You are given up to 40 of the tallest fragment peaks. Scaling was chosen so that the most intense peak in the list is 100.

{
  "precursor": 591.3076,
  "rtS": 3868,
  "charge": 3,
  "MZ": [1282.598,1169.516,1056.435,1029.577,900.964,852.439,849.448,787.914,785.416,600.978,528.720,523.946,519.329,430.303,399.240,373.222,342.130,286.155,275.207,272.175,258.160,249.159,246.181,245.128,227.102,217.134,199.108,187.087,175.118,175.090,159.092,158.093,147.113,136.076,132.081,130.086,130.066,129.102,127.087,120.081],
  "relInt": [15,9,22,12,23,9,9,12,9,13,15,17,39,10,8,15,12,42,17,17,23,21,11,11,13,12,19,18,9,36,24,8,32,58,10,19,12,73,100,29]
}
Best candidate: AMPEDAKGQDWIALVK
Confidence in the match: highly likely
Modified residues: none | Molecular formula: C79H126N20O24S | Calculated mass: 1770.8975 Da | Precursor error: +2.0 ppm | Bond coverage: 5 of 15 | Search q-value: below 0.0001 | Taxon: Homo sapiens | Order taken from the database: A1-M2, P3-K7, G8-I12, A13-L14
Peak identities: 129.102 [y_1-H2O], 130.086 [y_1-NH3], 147.113 [y_1], 159.092 [immonium W], 175.090 [a_2], 246.181 [y_2], 430.303 [y_4], 523.946 [y_14^3+], 785.416 [y_14^2+], 1029.577 [y_9]

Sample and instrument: Sample from Homo sapiens. Experimental condition: strain: HEK-293T; material: nuclear extract; extract: mNeonGreen-Trap immunoprecipitation. Cleavage enzyme: trypsin. Data were collected with HCD fragmentation on Orbitrap Exploris 480.